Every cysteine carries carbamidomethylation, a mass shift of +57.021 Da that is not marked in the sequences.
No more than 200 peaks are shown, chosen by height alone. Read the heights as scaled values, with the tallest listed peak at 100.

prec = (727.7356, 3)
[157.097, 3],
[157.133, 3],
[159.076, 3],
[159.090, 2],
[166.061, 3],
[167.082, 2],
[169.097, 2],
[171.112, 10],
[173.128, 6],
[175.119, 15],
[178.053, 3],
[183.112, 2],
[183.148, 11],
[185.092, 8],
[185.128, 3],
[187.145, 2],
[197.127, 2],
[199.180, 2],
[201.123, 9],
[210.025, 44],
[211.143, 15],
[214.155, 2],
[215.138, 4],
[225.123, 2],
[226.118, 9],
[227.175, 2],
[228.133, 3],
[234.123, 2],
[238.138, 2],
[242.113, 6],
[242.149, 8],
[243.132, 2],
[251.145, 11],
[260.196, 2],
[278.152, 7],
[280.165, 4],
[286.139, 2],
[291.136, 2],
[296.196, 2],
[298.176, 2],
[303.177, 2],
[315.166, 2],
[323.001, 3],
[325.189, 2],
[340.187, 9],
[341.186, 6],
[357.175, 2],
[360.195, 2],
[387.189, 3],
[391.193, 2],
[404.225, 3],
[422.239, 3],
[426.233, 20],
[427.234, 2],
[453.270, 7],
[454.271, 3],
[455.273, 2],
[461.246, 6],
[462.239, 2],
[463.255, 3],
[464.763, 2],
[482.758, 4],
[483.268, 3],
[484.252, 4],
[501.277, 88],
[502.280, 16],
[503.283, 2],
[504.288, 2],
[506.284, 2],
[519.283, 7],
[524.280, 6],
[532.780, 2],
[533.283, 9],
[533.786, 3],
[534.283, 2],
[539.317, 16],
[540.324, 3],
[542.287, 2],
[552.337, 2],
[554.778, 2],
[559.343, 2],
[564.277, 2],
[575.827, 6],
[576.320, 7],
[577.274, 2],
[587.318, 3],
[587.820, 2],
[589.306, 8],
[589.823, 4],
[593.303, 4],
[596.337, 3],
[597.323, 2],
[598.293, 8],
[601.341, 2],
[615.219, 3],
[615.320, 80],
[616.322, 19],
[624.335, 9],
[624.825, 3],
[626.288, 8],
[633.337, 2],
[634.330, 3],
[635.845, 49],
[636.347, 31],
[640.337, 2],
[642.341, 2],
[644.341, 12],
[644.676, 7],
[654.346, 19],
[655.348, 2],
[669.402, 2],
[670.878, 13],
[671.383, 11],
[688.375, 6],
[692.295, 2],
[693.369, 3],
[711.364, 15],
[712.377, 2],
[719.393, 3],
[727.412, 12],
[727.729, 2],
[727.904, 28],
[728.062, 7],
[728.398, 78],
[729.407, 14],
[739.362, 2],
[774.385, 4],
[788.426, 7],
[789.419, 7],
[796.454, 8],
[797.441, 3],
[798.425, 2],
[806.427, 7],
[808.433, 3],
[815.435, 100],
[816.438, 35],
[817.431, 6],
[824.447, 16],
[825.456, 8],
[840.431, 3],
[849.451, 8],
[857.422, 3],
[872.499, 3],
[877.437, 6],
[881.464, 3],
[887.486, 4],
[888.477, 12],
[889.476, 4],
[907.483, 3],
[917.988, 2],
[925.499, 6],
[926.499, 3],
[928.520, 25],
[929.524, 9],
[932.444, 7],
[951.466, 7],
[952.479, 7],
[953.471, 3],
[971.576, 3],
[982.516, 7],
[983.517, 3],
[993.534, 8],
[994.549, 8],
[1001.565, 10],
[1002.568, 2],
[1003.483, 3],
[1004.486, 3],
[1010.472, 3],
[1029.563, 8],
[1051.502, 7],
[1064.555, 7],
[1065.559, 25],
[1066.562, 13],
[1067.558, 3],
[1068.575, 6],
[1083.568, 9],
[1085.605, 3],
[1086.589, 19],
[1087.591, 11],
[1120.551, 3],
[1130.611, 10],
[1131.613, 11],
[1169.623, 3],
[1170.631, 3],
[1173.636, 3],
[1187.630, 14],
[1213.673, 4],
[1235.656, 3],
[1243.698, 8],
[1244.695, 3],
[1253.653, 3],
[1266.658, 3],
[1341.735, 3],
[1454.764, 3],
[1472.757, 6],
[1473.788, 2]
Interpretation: AVPSLQIDGLTGTLSLNPTQR [confident]
Modifications: none
Formula: C94H161N27O32
Calculated mass: 2180.1801 Da
Error: +2.2 ppm
Explained intensity: 44%
Bond coverage: 15 of 20
Protein match: Penicillin-binding protein activator (PA4423, Q9HVZ2)
Organism: Pseudomonas aeruginosa
Order not shown by the fragments: A1-V2, P3-Q6, S15-L16
Annotated peaks: int PS-CO 157.097, int TG 159.076, int PS-H2O 167.082, b2 171.112, int SL-CO 173.128, y1 175.119, int SL-H2O 183.112, int PS 185.092, int LT-CO 187.145, int VP 197.127, int SL 201.123, int LQ-CO 214.155, int LT 215.138, int LN 228.133, int LQ 242.149, y4^2+ 251.145, int PSL-H2O 280.165, int IDG 286.139, int PSL 298.176, y2 303.177, int SLN 315.166, int LNP 325.189, int QID 357.175, int DGLT 387.189, y3 404.225, int PSLQ 426.233, int PSLQ isotope 427.234, y8^2+ 464.763, y4-H2O 483.268, y4-NH3 484.252, y4 501.277, y4 isotope 502.280, y4 2nd isotope 503.283, y9-H2O^2+ 506.284, int PSLQI 539.317, int PSLQI isotope 540.324, b6 596.337, y5-NH3 598.293, y5 615.320, y5 isotope 616.322, int PSLQID 654.346, int PSLQID isotope 655.348, parent^3+ 727.729, a8 796.454, y7 815.435, y7 isotope 816.438, b8 824.447, b8 isotope 825.456, b9 881.464, y8 928.520, y8 isotope 929.524, b10 994.549, y9 1029.563, y10-H2O 1068.575, y10 1086.589, y10 isotope 1087.591, y11-H2O 1169.623, y11-H2O isotope 1170.631, y11 1187.630, b13-H2O 1235.656, y14-H2O 1454.764, y14 1472.757

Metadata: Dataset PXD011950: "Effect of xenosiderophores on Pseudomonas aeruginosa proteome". The material is from Pseudomonas aeruginosa PAO1. Recorded for this sample: strain: PAO1; material: cell lysate; medium: iron-starvation medium. Digestion was done with trypsin. Spectrometer: Q Exactive.